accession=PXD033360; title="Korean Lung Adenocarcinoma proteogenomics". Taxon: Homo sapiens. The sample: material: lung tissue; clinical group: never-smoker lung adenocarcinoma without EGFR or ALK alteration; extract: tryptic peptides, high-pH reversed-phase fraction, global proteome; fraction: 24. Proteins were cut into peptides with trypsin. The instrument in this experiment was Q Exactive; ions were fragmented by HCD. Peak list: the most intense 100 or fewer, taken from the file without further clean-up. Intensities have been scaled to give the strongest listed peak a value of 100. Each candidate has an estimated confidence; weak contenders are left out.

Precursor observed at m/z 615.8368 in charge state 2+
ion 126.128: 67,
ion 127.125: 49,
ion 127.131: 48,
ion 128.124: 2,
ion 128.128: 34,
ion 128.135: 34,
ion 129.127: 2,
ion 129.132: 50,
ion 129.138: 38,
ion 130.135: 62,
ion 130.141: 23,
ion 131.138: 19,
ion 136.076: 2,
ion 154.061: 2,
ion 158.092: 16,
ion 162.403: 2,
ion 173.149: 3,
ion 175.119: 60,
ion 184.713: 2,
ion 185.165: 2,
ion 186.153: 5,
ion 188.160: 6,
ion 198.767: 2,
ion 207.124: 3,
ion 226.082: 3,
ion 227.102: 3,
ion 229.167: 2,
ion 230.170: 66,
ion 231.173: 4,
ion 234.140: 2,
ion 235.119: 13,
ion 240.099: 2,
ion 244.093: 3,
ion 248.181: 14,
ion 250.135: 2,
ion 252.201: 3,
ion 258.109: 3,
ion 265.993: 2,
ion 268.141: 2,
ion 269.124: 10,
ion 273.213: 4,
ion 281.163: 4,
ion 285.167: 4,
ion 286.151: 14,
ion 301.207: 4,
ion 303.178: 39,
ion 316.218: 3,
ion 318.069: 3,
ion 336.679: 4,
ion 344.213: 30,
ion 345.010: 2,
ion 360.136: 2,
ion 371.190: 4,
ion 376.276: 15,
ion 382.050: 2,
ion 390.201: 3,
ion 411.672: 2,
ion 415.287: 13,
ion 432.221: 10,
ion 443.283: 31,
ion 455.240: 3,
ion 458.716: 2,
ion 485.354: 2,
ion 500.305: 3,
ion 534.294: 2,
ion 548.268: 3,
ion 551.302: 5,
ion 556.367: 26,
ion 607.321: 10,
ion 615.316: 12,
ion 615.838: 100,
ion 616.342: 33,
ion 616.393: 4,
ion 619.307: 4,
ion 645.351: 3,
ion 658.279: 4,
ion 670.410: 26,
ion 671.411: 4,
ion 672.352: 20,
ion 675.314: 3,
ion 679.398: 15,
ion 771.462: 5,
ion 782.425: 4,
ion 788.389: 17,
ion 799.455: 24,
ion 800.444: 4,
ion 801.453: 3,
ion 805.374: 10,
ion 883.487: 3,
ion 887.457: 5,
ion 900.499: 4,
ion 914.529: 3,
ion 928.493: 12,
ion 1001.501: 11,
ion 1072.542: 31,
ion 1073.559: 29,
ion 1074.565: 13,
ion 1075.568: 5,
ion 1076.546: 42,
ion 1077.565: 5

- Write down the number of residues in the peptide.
  Residues: 8.

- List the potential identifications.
  #1 (tmt)-NVLNEEQR	secure, 99%

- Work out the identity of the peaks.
  reporter ion	126.128
reporter ion	127.125
reporter ion	127.131
reporter ion	128.124
reporter ion	128.128
reporter ion	128.135
reporter ion	129.127
reporter ion	129.132
reporter ion	129.138
reporter ion	130.135
reporter ion	130.141
reporter ion	131.138
y1-17	158.092
y1	175.119
internal NE-18	226.082
whole tag	230.170
whole tag isotope	231.173
internal EQ-18	240.099
internal NE	244.093
internal EQ	258.109
y2-18	285.167
y2-17	286.151
y2	303.178
a1	316.218
b1	344.213
a2	415.287
y3	432.221
b2	443.283
b3	556.367
precursor-17^2	607.321
precursor^2	615.838
precursor^2 isotope	616.342
y5-17	658.279
b4	670.410
b4 isotope	671.411
a5	771.462
b5-17	782.425
y6	788.389
b5	799.455
y7	887.457
a6	900.499
b6	928.493

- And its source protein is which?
  Catalase (CAT, P04040), residues 449 to 456.

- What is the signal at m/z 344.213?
  The identity of the m/z 344.213 peak is b1: the first residue (N), charge 1+.

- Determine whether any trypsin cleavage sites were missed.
  None were missed.